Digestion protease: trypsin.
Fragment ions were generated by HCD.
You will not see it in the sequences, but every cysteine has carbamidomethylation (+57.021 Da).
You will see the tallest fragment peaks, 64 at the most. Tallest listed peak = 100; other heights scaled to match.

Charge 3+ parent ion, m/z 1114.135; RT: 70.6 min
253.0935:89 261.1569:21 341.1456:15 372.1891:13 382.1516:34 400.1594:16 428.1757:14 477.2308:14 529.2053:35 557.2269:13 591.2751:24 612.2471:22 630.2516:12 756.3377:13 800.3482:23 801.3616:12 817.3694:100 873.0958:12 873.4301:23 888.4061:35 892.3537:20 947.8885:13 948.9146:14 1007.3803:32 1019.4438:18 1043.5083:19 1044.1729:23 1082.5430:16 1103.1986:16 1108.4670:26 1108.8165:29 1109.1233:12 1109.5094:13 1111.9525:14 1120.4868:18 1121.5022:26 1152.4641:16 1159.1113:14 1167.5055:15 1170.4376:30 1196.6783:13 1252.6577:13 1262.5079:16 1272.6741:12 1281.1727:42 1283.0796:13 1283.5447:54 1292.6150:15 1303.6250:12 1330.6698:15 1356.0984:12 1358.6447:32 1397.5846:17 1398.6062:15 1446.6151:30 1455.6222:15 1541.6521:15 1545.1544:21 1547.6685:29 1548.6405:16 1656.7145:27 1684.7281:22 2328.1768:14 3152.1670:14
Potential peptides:
  HDFETFDDYINQMHTYYTMAPENSENK: almost certain
Mods: none
Calculated monoisotopic mass: 3339.3761 Da
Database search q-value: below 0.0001
Residues whose order the peaks leave open: H1-D2, F6-D7, Q12-M13, P21-E22, S24-E25, N26-K27
Marked peaks: 261.16 = y2, 477.23 = y4, 591.28 = y5, 817.37 = y7, 888.41 = y8, 1019.44 = y9, 1120.49 = y10, 1446.62 = y12, 1547.67 = y13, 1684.73 = y14, 1167.51 = y19++, 1356.10 = y22++, 253.09 = b2, 400.16 = b3, 529.21 = b4, 630.25 = b5, 892.35 = b7, 1007.38 = b8, 1170.44 = b9, 1283.54 = b10, 1397.58 = b11, 947.89 = b15++, 1262.51 = b20++, 372.19 = y3-H2O, 800.35 = y7-NH3, 382.15 = b3-H2O, 612.25 = b5-H2O, 1152.46 = b18-H2O++, 1108.47 = precursor-NH3+++, 341.15 = internal PEN, 428.18 = internal PENS